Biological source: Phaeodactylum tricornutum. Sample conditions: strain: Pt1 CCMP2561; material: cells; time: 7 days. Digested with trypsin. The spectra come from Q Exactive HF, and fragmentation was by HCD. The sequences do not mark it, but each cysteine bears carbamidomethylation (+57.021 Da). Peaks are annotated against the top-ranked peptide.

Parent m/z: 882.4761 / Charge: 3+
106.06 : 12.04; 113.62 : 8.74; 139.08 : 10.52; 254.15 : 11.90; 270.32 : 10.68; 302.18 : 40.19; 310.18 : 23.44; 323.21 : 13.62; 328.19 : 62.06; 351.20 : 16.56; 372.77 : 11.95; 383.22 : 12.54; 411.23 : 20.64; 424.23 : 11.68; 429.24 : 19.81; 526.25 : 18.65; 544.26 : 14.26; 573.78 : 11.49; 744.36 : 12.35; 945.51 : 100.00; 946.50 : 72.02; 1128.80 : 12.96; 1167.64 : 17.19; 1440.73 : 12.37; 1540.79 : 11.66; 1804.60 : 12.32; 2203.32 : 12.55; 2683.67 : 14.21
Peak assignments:
945.51	y18++
328.19	b3
310.18	b3-H2O
411.23	b4-H2O
429.24	b4
526.25	b5-H2O
1167.64	y10
351.20	int VPPG
544.26	b5
383.22	y3
1440.73	y13
254.15	int PGV
Suggested sequence: [Acetyl]-ATITDLVPPGVVTGDNLTTLLEHAR (confidence 0.90)
Molecular formula: C116H193N31O39 | Error: -0.3 ppm | Intensity explained: 54% | Bond coverage: 7 of 24 | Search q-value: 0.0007 | Source protein: Fructose-bisphosphate aldolase (PTTT1_LOCUS17934, A0A8J9S555) | Residues: 2-26 | Order not shown by the fragments: A1-I3, L6-V7, P8-V12, T13-D15, N16-E22, H23-R25